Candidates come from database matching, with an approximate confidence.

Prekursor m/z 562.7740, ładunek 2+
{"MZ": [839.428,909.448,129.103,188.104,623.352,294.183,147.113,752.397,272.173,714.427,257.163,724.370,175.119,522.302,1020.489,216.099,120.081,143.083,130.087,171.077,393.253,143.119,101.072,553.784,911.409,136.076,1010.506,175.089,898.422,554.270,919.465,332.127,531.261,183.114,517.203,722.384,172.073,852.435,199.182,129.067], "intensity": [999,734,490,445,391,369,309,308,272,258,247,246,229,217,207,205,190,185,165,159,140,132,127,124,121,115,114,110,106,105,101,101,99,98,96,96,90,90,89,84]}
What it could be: {"NTGQW[Oxidation]EVFK": 0.90}
Monoisotopic mass: 1123.5298 Da; Precursor mass error: +3.2 ppm; Backbone bonds with an ion: 8 of 8; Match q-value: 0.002; Protein: Adenylylsulfate reductase subunit A (SAMN02745219_03058, A0A1M6L506); Residues the ladder does not order: none
Peak annotations: {"101.072": "imm Q", "120.081": "imm F", "129.103": "y1-H2O", "130.087": "y1-NH3", "147.113": "y1", "188.104": "a2", "216.099": "b2", "294.183": "y2", "393.253": "y3", "522.302": "y4", "554.270": "precursor-NH3++", "724.370": "y5", "852.435": "y6", "909.448": "y7", "1010.506": "y8"}

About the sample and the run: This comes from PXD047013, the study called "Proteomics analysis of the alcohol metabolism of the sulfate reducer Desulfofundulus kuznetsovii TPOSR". Species: Desulfofundulus sp. TPOSR. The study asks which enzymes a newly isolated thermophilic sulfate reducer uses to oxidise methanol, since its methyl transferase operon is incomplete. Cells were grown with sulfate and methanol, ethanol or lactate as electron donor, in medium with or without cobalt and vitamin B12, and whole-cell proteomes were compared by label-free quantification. The sample: strain: TPOSR (DSM 110707); genome: GCF_011393055.1; material: cells; treatment: lactate (20 mM) as electron donor; time: mid-exponential phase. Protein digestion was performed with trypsin. Fragmentation: HCD; instrument: Orbitrap Exploris 480.